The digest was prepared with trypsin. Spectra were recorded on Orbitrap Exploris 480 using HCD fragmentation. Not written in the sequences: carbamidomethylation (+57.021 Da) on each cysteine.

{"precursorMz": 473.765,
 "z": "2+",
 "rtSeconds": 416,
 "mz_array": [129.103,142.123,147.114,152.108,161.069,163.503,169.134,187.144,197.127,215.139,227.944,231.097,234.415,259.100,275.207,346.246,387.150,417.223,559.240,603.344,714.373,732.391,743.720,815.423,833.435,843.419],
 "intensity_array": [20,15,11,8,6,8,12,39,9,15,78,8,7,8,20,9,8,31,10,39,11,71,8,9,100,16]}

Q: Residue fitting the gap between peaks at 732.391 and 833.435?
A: Observed 101.044, residue mass 101.048, matched to threonine (T).

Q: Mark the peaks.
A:
147.114	y1 +K
275.207	y2 +K
346.246	y3 +A
603.344	y5 +EQ
732.391	y6 +E
833.435	y7 +T
417.223	y7^2
215.139	b2 +LT
129.103	y1-H2O
714.373	y6-H2O
815.423	y7-H2O
197.127	b2-H2O
187.144	a2
231.097	int TE
387.150	int EEQ

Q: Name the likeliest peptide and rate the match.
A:
#1 LTEEQAKK: secure

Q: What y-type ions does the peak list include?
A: y1, y2, y3, y5, y6 and y7.

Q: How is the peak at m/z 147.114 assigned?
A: The ion y1 gives the peak at m/z 147.114; it corresponds to the last residue (K), charge 1+.

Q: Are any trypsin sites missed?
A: Count: 1. Location: after K7.